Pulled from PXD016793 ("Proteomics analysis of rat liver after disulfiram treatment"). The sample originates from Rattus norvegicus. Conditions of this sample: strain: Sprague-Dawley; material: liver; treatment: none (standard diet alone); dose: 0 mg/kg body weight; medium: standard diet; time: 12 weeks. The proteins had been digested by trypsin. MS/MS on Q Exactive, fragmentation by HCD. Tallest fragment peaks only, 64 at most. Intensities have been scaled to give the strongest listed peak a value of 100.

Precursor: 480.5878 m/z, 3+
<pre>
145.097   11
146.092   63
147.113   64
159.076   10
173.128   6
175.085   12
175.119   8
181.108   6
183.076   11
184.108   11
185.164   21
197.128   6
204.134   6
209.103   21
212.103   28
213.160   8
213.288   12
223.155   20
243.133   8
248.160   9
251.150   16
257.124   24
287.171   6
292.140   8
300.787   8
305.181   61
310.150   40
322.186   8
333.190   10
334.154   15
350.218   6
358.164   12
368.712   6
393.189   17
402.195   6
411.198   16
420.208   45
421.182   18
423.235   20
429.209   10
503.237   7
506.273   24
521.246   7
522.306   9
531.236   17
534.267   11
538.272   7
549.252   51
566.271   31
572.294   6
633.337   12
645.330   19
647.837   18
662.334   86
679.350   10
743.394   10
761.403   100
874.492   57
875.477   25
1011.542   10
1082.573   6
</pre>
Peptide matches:
  (cam)-AQTAHIVLEDGTK | 75%
Observed mass: 1438.742 Da
What each peak is:
ion	m/z
y1	147.113
internal-GT	159.076
internal-AH-CO	181.108
internal-IV-CO	185.164
internal-AH	209.103
internal-IV	213.160
internal-HI-CO	223.155
internal-LE	243.133
y2	248.160
internal-HI	251.150
b2	257.124
y3-H2O	287.171
internal-TAH-H2O	292.140
y3	305.181
internal-TAH	310.150
internal-AHI	322.186
internal-HIV	350.218
y4-H2O	402.195
b4-H2O	411.198
y4	420.208
internal-TAHI	423.235
b4	429.209
y9²⁺	506.273
y5-H2O	531.236
a5	538.272
y5	549.252
b5	566.271
y12-NH3²⁺	647.837
y6	662.334
b6	679.350
y7-H2O	743.394
y7	761.403
y8	874.492
y9	1011.542
y10	1082.573